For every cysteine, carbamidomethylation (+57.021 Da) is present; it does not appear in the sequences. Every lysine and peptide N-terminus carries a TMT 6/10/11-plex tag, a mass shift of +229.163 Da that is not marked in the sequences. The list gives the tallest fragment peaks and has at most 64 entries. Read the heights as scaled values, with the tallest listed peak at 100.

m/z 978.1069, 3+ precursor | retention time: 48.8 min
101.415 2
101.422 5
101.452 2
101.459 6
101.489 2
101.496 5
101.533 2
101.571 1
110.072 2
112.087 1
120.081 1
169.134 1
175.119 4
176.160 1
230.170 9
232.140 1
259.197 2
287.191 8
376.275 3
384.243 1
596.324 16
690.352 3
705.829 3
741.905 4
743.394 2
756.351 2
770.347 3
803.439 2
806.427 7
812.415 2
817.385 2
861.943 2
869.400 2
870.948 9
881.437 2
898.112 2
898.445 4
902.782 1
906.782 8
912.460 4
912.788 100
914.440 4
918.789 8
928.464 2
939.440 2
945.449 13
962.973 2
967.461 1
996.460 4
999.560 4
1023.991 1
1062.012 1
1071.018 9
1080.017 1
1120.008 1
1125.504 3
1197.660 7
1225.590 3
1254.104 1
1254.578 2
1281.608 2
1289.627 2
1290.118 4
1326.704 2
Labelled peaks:
- immonium R-NH3, 112.087
- immonium F, 120.081
- y1, 175.119
- intact tag, 230.170
- y2, 232.140
- a1, 259.197
- b1, 287.191
- b2, 384.243
- b4, 596.324
- y8, 690.352
- y15++, 741.905
- b5, 743.394
- y9, 803.439
- y16++, 806.427
- b6-H3PO4, 812.415
- y17-H2O++, 861.943
- y17++, 870.948
- y18++, 928.464
- precursor-H3PO4+++, 945.449
- y19-H3PO4++, 962.973
- y11, 999.560
- y21-H3PO4++, 1120.008
- y13, 1197.660
- y14, 1326.704
First choice: GPPDFS(ph)S(ph)DEEREPTPVLGSGASVGR (99%)
Monoisotopic mass: 2931.2892 Da
Precursor error: +3.3 ppm
Share of listed intensity explained: 33%
Backbone bonds with an ion: 15 of 24
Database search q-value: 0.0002
From protein: Lamina-associated polypeptide 2, isoforms alpha/zeta (Tmpo, Q61033)
Position in protein: 61-85
Species: Mus musculus
Observed mass: 2931.299 Da

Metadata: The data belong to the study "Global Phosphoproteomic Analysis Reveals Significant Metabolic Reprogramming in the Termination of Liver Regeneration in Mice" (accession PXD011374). The origin of the sample is Mus musculus. Sample details: material: liver; extract: phosphopeptides (IMAC enrichment). Proteolysis: trypsin. Acquired on Q Exactive Plus with HCD.